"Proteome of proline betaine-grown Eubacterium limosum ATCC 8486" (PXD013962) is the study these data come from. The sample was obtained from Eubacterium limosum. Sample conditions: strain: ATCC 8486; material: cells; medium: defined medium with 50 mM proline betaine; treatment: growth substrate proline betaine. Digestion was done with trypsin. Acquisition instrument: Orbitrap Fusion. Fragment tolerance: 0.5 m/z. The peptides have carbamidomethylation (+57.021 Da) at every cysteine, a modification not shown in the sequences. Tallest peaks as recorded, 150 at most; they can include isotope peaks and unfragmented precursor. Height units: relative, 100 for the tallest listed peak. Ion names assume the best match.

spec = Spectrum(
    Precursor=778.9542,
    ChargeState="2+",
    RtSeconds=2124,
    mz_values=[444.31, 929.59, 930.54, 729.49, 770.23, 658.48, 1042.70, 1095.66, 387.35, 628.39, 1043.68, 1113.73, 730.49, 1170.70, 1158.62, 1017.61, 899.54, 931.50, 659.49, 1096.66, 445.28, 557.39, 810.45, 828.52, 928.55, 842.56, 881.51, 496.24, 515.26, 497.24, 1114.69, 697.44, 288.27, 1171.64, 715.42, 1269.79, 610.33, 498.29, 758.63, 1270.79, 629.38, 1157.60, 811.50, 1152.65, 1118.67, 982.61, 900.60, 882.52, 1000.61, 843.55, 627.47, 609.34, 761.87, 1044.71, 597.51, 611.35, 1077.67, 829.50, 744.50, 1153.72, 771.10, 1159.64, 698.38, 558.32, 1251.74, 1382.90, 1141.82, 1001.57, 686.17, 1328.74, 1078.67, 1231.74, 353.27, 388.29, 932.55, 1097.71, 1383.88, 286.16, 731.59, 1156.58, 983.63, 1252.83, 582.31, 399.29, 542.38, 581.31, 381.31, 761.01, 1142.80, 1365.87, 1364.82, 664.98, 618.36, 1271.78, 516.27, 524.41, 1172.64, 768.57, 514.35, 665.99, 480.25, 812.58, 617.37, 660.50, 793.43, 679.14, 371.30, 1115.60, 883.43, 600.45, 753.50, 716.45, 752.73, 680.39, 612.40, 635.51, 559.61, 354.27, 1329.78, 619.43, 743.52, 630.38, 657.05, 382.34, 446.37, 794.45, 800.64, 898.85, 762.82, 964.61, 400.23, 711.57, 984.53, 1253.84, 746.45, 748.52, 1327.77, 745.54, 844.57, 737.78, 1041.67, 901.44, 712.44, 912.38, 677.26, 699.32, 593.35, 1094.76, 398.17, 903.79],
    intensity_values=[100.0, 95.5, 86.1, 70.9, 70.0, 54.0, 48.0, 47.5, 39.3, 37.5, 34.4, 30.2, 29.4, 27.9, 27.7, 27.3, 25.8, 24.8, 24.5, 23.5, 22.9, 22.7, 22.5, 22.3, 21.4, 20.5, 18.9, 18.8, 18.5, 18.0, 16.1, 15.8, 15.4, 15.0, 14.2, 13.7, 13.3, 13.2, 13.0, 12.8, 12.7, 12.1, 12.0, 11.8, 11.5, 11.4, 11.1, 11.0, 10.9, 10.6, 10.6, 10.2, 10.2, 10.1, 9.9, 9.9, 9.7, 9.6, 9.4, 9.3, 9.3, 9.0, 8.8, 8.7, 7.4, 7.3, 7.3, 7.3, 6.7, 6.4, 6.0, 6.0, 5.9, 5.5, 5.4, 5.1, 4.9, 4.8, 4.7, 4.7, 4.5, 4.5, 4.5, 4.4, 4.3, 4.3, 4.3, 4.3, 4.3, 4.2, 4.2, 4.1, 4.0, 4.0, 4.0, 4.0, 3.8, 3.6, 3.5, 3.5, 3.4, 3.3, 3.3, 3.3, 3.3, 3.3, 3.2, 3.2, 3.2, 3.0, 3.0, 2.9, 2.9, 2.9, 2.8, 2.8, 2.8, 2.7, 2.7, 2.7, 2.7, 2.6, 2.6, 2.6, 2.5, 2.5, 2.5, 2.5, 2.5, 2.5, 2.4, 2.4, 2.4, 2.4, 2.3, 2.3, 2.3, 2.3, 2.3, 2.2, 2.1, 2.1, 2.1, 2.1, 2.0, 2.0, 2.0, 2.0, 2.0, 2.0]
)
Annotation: 387.35 (y3), 444.31 (y4), 557.39 (y5), 658.48 (y6), 729.49 (y7), 842.56 (y8), 929.59 (y9), 1042.70 (y10), 1141.82 (y11), 515.26 (b5), 628.39 (b6), 715.42 (b7), 828.52 (b8), 899.54 (b9), 1000.61 (b10), 1113.73 (b11), 1170.70 (b12), 1382.90 (b14), 711.57 (y7-H2O), 398.17 (b4-H2O), 399.29 (b4-NH3), 610.33 (b6-H2O), 697.44 (b7-H2O), 810.45 (b8-H2O), 881.51 (b9-H2O), 982.61 (b10-H2O), 1095.66 (b11-H2O), 1152.65 (b12-H2O), 1364.82 (b14-H2O), 1365.87 (b14-NH3), 600.45 (a6), 288.27 (y2 or b3), 1269.79 (y12 or b13), 770.23 (p-H2O^2), 445.28 (y4 13C), 516.27 (b5 13C), 558.32 (y5 13C), 629.38 (b6 13C), 659.49 (y6 13C), 716.45 (b7 13C), 730.49 (y7 13C), 829.50 (b8 13C), 843.55 (y8 13C), 900.60 (b9 13C), 1001.57 (b10 13C), 1043.68 (y10 13C), 1114.69 (b11 13C), 1142.80 (y11 13C), 1153.72 (b12-H2O 13C), 1171.64 (b12 13C), 1383.88 (b14 13C)
Matches:
1. GETQVLSIATLGVLR: 0.99
Modified residues: none
Mass error: +0.3 ppm
Protein: Polyribonucleotide nucleotidyltransferase (pnp, A0AAC9QWQ6)
Organism: Eubacterium limosum
Order not fixed by the main ion series: G1-Q4, V13-L14